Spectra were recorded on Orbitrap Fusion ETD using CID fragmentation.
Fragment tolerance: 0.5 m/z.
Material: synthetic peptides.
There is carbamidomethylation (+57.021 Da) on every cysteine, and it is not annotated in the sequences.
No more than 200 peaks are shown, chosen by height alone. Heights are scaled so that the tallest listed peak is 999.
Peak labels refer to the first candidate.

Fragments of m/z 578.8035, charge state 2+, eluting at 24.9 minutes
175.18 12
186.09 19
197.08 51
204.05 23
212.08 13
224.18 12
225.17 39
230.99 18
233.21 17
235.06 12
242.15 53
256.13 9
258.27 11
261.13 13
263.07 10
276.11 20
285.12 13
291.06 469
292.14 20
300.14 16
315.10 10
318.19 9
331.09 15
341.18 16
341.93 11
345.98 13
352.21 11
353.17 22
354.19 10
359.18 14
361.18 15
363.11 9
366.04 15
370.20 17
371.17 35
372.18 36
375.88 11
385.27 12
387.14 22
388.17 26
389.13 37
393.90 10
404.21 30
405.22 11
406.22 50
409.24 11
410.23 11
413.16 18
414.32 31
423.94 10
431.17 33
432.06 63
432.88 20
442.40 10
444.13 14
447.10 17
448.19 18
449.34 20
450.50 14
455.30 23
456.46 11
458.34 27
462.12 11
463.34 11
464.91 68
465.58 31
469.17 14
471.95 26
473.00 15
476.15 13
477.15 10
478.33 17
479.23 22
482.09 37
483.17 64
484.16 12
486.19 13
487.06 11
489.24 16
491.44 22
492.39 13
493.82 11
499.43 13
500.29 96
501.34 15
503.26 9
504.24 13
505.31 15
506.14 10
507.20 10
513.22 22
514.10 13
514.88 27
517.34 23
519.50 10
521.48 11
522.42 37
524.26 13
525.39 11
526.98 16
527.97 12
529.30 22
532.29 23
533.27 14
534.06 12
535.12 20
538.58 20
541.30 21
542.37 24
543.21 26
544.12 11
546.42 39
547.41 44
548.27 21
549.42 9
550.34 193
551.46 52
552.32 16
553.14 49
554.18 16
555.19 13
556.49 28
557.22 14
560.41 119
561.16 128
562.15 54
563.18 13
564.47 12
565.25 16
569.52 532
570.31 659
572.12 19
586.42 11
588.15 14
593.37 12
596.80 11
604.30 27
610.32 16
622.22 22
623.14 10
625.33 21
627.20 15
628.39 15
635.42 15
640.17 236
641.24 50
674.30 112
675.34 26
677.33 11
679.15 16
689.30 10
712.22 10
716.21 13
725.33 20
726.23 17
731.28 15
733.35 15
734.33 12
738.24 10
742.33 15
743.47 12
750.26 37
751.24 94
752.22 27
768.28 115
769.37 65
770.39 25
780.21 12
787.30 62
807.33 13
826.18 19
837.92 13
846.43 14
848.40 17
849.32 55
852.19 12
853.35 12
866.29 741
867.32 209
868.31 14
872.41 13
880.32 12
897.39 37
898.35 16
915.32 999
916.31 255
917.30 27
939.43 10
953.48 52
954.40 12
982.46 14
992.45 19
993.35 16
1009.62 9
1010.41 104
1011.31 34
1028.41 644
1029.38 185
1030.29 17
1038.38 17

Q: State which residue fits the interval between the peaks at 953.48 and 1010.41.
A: It works out to 56.93, which fits glycine (G) (residue mass 57.02).

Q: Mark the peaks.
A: 204.05 is y2; 242.15 is b2; 291.06 is y3; 371.17 is b3-H2O; 372.18 is b3-NH3; 388.17 is y4-H2O; 389.13 is b3; 406.22 is y4; 500.29 is b4-NH3; 501.34 is b4-NH3 iso1; 517.34 is b4; 553.14 is y5; 554.18 is y5 iso1; 569.52 is parent-H2O(2+); 604.30 is b5; 622.22 is y6-H2O; 623.14 is y6-H2O iso1; 640.17 is y6; 641.24 is y6 iso1; 750.26 is y7-H2O; 751.24 is b6 or y7-NH3; 768.28 is y7; 769.37 is y7 iso1; 849.32 is b7-NH3; 866.29 is b7; 867.32 is b7 iso1; 897.39 is y8-H2O; 898.35 is y8-H2O iso1; 915.32 is y8; 916.31 is y8 iso1; 953.48 is b8; 954.40 is b8 iso1; 1010.41 is b9; 1028.41 is y9; 1029.38 is y9 iso1

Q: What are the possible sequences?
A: KIFQSFDSGK [confident]

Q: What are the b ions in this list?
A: b2, b3, b4, b5, b7, b8 and b9.

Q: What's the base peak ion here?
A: The peak at m/z 915.32 belongs to y8, i.e. the last 8 residues (FQSFDSGK), charge 1+.

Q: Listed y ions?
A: y2, y3, y4, y5, y6, y7, y8 and y9.

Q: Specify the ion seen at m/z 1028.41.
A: That's y9 at m/z 1028.41, in other words the last 9 residues (IFQSFDSGK), charge 1+.